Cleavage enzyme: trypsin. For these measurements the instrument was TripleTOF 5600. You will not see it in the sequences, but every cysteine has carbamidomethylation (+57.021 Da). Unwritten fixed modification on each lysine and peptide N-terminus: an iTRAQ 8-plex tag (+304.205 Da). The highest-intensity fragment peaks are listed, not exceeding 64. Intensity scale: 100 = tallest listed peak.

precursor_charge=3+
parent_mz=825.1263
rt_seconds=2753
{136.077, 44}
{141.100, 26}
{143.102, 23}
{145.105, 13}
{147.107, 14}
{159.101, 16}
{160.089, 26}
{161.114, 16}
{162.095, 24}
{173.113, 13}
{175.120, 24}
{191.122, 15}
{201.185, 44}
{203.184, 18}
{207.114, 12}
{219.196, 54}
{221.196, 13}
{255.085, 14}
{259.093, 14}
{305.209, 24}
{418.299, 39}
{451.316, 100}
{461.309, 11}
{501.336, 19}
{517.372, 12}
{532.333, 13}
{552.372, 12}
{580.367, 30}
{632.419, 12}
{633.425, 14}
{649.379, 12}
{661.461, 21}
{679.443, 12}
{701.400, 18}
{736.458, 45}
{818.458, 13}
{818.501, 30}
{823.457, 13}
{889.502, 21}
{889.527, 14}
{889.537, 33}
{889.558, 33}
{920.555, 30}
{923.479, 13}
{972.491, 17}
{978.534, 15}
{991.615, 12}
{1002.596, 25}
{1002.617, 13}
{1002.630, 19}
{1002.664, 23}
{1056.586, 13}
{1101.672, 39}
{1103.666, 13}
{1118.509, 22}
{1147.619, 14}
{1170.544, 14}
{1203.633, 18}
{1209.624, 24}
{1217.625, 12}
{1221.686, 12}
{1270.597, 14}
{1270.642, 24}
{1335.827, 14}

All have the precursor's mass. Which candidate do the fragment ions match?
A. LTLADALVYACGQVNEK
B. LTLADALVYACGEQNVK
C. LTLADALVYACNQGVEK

LTLADALVYACNQGVEK, listed as C. b and y ions matched to peaks: 10 for A, 9 for B and 12 for C.

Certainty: 99%
Identified fragments: y1 451.316, y2 580.367, y3 679.443, y4 736.458, y6 978.534, y8 1209.624, b1 418.299, b3 632.419, b5 818.501, b6 889.527, b7 1002.617, b8 1101.672, b2-H2O 501.336, Imm-Y 136.077